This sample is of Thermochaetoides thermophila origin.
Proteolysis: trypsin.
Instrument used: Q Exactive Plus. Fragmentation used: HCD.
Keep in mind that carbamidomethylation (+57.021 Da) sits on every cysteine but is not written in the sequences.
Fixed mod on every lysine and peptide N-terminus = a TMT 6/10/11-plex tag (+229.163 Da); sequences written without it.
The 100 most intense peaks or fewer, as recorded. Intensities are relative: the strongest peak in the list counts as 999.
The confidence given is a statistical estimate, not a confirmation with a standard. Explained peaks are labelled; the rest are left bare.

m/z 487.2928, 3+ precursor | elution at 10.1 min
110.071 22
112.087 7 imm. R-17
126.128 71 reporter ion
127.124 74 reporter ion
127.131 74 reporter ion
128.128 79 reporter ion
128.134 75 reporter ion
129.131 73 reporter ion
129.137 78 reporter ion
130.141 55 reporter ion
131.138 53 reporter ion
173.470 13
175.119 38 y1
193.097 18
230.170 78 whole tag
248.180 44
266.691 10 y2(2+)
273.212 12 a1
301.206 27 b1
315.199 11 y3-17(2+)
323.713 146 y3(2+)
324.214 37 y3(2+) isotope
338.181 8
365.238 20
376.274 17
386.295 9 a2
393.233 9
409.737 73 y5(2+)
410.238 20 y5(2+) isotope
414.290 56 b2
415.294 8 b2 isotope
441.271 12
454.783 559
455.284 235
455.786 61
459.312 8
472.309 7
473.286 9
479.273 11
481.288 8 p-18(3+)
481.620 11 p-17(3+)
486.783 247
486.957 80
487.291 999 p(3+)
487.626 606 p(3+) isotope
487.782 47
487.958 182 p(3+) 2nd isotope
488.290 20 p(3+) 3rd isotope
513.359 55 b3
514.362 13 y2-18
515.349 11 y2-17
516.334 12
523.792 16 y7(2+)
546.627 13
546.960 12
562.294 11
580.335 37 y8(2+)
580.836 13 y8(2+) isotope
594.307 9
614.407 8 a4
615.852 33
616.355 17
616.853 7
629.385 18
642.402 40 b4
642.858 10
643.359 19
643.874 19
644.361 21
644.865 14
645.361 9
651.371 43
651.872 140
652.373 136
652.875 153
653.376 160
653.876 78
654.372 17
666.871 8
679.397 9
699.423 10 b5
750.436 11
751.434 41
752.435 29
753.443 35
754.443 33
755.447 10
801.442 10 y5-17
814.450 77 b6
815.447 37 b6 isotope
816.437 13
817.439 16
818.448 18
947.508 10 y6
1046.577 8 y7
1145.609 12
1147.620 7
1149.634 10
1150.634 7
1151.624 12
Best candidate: AIVEGDNKR (confident, 99%)
Formula: C57[13C]8H112N16[15N]2O19 | Error: +0.4 ppm | Backbone bonds with an ion: 8 of 8 | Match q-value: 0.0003 | Source protein: rRNA adenine N(6)-methyltransferase (CTHT_0049100, G0SB69)